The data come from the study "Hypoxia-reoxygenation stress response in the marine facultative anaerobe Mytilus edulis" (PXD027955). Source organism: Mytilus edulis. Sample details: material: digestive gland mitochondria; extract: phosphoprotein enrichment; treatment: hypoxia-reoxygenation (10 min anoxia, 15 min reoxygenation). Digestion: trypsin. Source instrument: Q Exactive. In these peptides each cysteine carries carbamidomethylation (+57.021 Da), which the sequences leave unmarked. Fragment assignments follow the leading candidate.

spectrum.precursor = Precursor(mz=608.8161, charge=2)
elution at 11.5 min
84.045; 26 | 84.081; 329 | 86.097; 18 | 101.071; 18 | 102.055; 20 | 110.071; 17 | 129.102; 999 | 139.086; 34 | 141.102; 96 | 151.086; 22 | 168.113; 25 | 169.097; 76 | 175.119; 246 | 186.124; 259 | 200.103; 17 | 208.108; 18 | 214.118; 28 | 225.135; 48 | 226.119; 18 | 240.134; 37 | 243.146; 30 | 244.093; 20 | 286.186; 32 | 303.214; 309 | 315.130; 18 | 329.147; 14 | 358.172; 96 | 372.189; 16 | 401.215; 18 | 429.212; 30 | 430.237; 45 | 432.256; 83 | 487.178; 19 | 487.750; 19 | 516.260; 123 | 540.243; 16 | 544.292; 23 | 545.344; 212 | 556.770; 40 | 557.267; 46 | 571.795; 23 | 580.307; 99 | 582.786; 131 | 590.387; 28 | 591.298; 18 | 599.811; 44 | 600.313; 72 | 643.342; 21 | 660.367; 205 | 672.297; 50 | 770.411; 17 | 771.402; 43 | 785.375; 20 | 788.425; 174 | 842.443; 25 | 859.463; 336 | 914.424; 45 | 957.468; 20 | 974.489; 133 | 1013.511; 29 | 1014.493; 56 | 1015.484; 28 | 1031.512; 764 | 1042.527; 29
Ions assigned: 84.05 (E-H2O immonium), 84.08 (K-NH3 immonium), 86.10 (L/I immonium), 101.07 (Q immonium), 102.06 (E immonium), 168.11 (b2-H2O), 169.10 (b2-NH3), 175.12 (y1), 186.12 (b2), 200.10 (internal-AQ), 225.14 (b3-H2O), 226.12 (b3-NH3), 243.15 (b3), 244.09 (internal-QD), 286.19 (y2-NH3), 303.21 (y2), 315.13 (internal-DAQ), 358.17 (b4), 372.19 (internal-KGDA), 401.22 (a5), 429.21 (b5), 430.24 (y7++), 432.26 (y3), 487.75 (y8++), 516.26 (y9++), 540.24 (b6-NH3), 545.34 (y4), 557.27 (b6), 571.80 (y10-NH3++), 580.31 (y10++), 599.81 (prec-H2O++), 643.34 (y5-NH3), 660.37 (y5), 672.30 (b7), 770.41 (y6-H2O), 771.40 (y6-NH3), 785.38 (b8), 788.43 (y6), 842.44 (y7-NH3), 859.46 (y7), 914.42 (b9), 957.47 (y8-NH3), 974.49 (y8), 1014.49 (y9-NH3), 1031.51 (y9)
Possible sequences:
1) GKGDAQDIEKR (confidence 0.99)
Elemental formula: C49H85N17O19
Theoretical neutral mass: 1215.6208 Da
Precursor error: -2.6 ppm
Protein: Heat shock protein 60 (MEDL_10529, A0A8S3QF81)
Measured neutral mass: 1215.618 Da
Order not fixed by the main ion series: none